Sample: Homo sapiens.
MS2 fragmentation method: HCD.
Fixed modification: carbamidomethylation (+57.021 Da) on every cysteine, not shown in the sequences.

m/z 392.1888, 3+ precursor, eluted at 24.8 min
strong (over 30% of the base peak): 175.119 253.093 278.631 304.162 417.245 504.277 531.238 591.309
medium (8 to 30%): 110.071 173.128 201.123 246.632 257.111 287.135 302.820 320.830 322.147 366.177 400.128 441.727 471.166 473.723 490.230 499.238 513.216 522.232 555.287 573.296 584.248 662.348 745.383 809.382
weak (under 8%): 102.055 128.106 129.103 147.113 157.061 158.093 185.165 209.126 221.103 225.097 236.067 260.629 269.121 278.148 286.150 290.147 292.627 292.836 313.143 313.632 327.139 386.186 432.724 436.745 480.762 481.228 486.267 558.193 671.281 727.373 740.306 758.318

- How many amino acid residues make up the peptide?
  Residue count: 10.

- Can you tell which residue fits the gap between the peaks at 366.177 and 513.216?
  The difference is 147.039, which corresponds to methionine (M) with oxidation, residue mass 147.035.

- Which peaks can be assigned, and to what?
  - 175.119: y1+
- 304.162: y2+
- 417.245: y3+
- 209.126: y3++
- 504.277: y4+
- 591.309: y5+
- 662.348: y6+
- 809.382: y7+
- 473.723: y8++
- 531.238: y9++
- 366.177: b3+
- 513.216: b4+
- 257.111: b4++
- 584.248: b5+
- 292.627: b5++
- 671.281: b6+
- 758.318: b7+
- 158.093: y1-NH3+
- 286.150: y2-H2O+
- 287.135: y2-NH3+
- 486.267: y4-H2O+
- 573.296: y5-H2O+
- 745.383: y7-CH4SO+
- 441.727: y8-CH4SO++
- 499.238: y9-CH4SO++
- 522.232: y9-H2O++
- 327.139: b6-H2O++
- 740.306: b7-H2O+
- 201.123: a2+
- 386.186: parent-H2O+++
- 225.097: int DH-CO
- 253.093: int DH
- 400.128: int DHM[+15.9949]
- 471.166: int DHM[+15.9949]A
- 102.055: Imm-E
- 110.071: Imm-H

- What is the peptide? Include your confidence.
  1) LDHM[+15.9949]ASSIER, 99%

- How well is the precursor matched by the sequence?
  m/z (calc) = 392.1889; error = -0.2 ppm.

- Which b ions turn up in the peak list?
  b3, b4, b5, b6 and b7.